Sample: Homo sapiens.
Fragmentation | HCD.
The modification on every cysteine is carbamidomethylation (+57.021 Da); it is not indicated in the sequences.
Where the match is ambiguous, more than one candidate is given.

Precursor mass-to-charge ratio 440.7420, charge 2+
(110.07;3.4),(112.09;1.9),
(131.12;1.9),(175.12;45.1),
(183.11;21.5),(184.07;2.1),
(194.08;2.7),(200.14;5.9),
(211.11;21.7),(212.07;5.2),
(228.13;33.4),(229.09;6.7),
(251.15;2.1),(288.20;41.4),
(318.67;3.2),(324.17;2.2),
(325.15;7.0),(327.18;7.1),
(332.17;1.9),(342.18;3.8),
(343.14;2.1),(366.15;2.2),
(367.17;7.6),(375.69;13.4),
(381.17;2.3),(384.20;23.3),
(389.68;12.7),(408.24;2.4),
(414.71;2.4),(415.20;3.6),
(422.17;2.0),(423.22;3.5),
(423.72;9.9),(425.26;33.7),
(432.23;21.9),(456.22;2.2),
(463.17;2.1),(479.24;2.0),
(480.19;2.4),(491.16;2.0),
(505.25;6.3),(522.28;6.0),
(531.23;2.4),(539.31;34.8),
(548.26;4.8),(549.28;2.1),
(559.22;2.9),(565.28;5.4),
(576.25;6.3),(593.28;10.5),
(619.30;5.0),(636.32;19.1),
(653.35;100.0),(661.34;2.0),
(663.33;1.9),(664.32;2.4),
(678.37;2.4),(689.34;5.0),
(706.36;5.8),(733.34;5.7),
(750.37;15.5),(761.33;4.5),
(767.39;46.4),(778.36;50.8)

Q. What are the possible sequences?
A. LNNNHLR
Confidence in the match: near certain, 98%
Lower-ranked matches: none in contention

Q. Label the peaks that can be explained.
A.
110.07 imm H
112.09 imm R-NH3
175.12 y1
200.14 a2
211.11 b2-NH3
228.13 b2
229.09 internal-NN
251.15 internal-HL
288.20 y2
318.67 y5-NH3++
324.17 b3-H2O
325.15 b3-NH3
327.18 y5++
342.18 b3
343.14 internal-NNN
366.15 internal-NNH
375.69 y6-NH3++
384.20 y6++
408.24 y3-NH3
425.26 y3
432.23 precursor-NH3++
456.22 b4
479.24 internal-NNHL
480.19 internal-NNNH
522.28 y4-NH3
539.31 y4
565.28 a5
576.25 b5-NH3
593.28 b5
636.32 y5-NH3
653.35 y5
678.37 a6
689.34 b6-NH3
706.36 b6
750.37 y6-NH3
767.39 y6

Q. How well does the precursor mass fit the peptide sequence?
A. With a calculated m/z of 440.7410, the error comes to +2.2 ppm.

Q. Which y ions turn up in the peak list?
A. y1, y2, y3, y4, y5 and y6.

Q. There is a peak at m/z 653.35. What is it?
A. The ion observed at m/z 653.35 is y5. It represents the last 5 residues (NNHLR), charge 1+.